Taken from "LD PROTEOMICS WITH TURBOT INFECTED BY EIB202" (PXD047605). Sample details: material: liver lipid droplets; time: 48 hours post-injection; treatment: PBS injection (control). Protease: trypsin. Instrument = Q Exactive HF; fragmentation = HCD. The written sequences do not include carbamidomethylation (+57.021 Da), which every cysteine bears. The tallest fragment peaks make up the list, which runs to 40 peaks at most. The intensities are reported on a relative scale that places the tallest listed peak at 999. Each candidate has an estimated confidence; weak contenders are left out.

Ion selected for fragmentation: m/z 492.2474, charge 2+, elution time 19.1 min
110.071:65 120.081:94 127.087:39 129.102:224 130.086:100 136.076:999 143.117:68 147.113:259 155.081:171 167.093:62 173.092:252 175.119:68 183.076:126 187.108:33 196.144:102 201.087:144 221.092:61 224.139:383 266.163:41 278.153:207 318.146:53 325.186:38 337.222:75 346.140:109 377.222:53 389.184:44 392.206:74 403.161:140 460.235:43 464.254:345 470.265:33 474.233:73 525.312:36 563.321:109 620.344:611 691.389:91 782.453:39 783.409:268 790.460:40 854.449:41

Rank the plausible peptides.
EAYGVSVMK - 0.99

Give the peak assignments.
129.10 -> y1-H2O, 130.09 -> y1-NH3, 136.08 -> Imm-Y, 147.11 -> y1, 173.09 -> a2, 183.08 -> b2-H2O, 187.11 -> VS internal, 201.09 -> b2, 221.09 -> YG internal, 278.15 -> y2, 318.15 -> SVM internal, 346.14 -> b3-H2O, 377.22 -> y3, 392.21 -> y7²⁺, 403.16 -> b4-H2O, 464.25 -> y4, 563.32 -> y5, 620.34 -> y6, 783.41 -> y7, 854.45 -> y8